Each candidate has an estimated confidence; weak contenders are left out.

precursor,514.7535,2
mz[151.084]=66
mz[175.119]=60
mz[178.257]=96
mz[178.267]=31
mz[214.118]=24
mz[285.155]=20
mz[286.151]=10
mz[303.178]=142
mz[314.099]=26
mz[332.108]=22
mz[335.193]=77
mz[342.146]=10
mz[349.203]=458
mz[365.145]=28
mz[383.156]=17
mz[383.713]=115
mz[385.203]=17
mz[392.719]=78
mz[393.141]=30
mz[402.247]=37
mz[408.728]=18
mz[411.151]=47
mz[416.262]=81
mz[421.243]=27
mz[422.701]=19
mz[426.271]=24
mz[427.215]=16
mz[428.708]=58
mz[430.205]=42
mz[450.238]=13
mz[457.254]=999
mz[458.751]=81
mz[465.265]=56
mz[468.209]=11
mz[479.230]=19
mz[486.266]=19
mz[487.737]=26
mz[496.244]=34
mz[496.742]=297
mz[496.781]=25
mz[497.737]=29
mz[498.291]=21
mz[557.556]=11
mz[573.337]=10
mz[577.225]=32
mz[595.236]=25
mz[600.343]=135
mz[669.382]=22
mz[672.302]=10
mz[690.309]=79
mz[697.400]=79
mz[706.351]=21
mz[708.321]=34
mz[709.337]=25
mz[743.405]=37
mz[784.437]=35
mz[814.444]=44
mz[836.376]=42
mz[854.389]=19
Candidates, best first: {"EDSPPSLQR": "99%"}
Modifications: none
Calculated mass: 1027.4934 Da
Error: -1.0 ppm
Explained intensity: 36%
Bond coverage: 7 of 8
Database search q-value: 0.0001
Neutral mass: 1027.492 Da
Ion assignments:
mz[151.084]=66 unassigned
mz[175.119]=60 y1
mz[178.257]=96 unassigned
mz[178.267]=31 unassigned
mz[214.118]=24 unassigned
mz[285.155]=20 unassigned
mz[286.151]=10 y2-NH3
mz[303.178]=142 y2
mz[314.099]=26 b3-H2O
mz[332.108]=22 b3
mz[335.193]=77 unassigned
mz[342.146]=10 unassigned
mz[349.203]=458 y6²⁺
mz[365.145]=28 unassigned
mz[383.156]=17 unassigned
mz[383.713]=115 y7-H2O²⁺
mz[385.203]=17 unassigned
mz[392.719]=78 y7²⁺
mz[393.141]=30 unassigned
mz[402.247]=37 unassigned
mz[408.728]=18 unassigned
mz[411.151]=47 b4-H2O
mz[416.262]=81 y3
mz[421.243]=27 unassigned
mz[422.701]=19 unassigned
mz[426.271]=24 unassigned
mz[427.215]=16 unassigned
mz[428.708]=58 unassigned
mz[430.205]=42 unassigned
mz[450.238]=13 y8²⁺
mz[457.254]=999 unassigned
mz[458.751]=81 unassigned
mz[465.265]=56 unassigned
mz[468.209]=11 unassigned
mz[479.230]=19 unassigned
mz[486.266]=19 y4-NH3
mz[487.737]=26 unassigned
mz[496.244]=34 unassigned
mz[496.742]=297 unassigned
mz[496.781]=25 unassigned
mz[497.737]=29 unassigned
mz[498.291]=21 unassigned
mz[557.556]=11 unassigned
mz[573.337]=10 unassigned
mz[577.225]=32 unassigned
mz[595.236]=25 b6-H2O
mz[600.343]=135 y5
mz[669.382]=22 unassigned
mz[672.302]=10 unassigned
mz[690.309]=79 unassigned
mz[697.400]=79 y6
mz[706.351]=21 unassigned
mz[708.321]=34 b7-H2O
mz[709.337]=25 unassigned
mz[743.405]=37 unassigned
mz[784.437]=35 y7
mz[814.444]=44 unassigned
mz[836.376]=42 b8-H2O
mz[854.389]=19 b8

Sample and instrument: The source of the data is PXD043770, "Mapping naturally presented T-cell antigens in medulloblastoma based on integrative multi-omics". Organism of origin: Homo sapiens. Conditions of this sample: material: brain tumor tissue; clinical group: medulloblastoma; extract: HLA class I immunoprecipitation (W6/32). The workflow contained no protease digestion step. Instrument: Orbitrap Fusion Lumos (fragmentation by CID).